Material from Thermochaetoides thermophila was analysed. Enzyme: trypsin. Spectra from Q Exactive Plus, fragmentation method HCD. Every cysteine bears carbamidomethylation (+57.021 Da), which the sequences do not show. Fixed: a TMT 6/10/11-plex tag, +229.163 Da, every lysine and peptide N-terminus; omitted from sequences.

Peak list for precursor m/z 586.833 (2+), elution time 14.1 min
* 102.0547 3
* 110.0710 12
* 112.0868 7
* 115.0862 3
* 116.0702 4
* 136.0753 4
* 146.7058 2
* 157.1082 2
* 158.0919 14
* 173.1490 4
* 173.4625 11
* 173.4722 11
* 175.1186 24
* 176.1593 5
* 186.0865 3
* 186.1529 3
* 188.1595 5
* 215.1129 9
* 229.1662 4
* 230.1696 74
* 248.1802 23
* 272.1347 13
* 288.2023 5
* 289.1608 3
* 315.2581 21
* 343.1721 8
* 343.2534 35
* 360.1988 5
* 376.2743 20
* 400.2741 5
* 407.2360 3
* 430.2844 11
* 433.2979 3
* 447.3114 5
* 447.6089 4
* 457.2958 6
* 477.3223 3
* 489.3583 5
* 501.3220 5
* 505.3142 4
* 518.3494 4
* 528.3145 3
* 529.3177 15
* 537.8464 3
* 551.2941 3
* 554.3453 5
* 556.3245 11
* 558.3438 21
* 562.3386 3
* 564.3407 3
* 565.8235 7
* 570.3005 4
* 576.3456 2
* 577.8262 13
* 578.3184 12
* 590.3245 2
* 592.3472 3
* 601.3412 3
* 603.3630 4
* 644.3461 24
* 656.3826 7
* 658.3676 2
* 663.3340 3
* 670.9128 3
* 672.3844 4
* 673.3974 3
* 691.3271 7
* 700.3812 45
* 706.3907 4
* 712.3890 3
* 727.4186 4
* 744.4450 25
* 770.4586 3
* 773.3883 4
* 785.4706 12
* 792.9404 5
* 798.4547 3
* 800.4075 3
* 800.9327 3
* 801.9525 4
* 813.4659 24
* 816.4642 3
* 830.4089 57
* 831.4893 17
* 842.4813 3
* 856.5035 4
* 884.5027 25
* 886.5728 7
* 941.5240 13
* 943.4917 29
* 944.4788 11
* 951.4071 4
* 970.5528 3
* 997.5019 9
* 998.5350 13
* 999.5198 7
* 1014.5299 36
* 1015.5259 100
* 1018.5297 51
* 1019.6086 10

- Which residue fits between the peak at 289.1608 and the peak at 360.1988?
  Observed difference: 71.0380. Matching residue: alanine (A). Residue mass: 71.0371.

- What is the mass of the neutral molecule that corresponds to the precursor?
  Using (m/z − 1.00728) × 2, the mass is 1171.651 Da.

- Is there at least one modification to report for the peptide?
  No, none to report.

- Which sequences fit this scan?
  LGEGNLAGGR
Certainty: 99%

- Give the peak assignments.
  102.0547	imm E
112.0868	imm R-NH3
157.1082	y1-H2O
158.0919	y1-NH3
175.1186	y1
186.0865	AGG internal
215.1129	y2-NH3
230.1696	cleaved tag
272.1347	y3-NH3
289.1608	y3
315.2581	a1
343.1721	y4-NH3
343.2534	b1
360.1988	y4
400.2741	b2
501.3220	a3
529.3177	b3
570.3005	y6-NH3
577.8262	p-H2O++
578.3184	p-NH3++
644.3461	y7
672.3844	a5
700.3812	b5
773.3883	y8
785.4706	a6
813.4659	b6
830.4089	y9
856.5035	a7
884.5027	b7
941.5240	b8

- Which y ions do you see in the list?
  y1, y3, y4, y7, y8 and y9.